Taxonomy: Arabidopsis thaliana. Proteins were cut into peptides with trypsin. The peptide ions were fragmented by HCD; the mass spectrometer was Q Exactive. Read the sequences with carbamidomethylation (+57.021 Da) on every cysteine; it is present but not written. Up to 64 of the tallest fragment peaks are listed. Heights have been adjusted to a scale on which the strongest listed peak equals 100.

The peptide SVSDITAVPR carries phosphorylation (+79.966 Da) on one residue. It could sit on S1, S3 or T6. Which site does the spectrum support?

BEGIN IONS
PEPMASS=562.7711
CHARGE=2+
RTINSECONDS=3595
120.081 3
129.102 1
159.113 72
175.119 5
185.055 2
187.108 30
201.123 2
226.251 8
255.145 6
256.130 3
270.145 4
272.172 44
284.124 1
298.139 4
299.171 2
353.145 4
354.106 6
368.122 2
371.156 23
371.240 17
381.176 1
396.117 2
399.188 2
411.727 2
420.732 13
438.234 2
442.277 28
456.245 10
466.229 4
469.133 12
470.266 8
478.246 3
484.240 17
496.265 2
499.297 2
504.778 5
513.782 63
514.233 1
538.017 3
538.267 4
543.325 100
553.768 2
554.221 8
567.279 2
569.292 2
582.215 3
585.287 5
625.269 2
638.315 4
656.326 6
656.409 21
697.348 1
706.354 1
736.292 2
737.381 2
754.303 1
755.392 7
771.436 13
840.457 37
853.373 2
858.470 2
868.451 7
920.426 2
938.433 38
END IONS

The modification is placed on S3, which gives SVS[Phospho]DITAVPR. b2 at 187.108 and y8 at 938.433 will fit S3 but will not fit S1. Putting the modification on S3 matches y5 at 543.325, y6 at 656.409 and y7 at 771.436; putting it on T6 does not.

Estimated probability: 99%
Explained peaks: 543.325 y5; 159.113 a2; 513.782 p-H3PO4++; 272.172 y2; 938.433 y8; 840.457 y8-H3PO4; 187.108 b2; 442.277 y4; 371.156 b4-H3PO4; 656.409 y6; 484.240 b5-H3PO4; 371.240 y3; 771.436 y7; 420.732 y8-H3PO4++; 469.133 b4; 554.221 a5; 470.266 y9-H3PO4++; 755.392 b8-H3PO4; 255.145 y2-NH3; 656.326 b7-H3PO4; 354.106 b3; 175.119 y1; 585.287 b6-H3PO4; 582.215 b5; 256.130 b3-H3PO4; 736.292 b7-H2O; 553.768 p-H2O++; 920.426 y8-H2O; 853.373 b8; 396.117 internal-S[Phospho]DI; 754.303 b7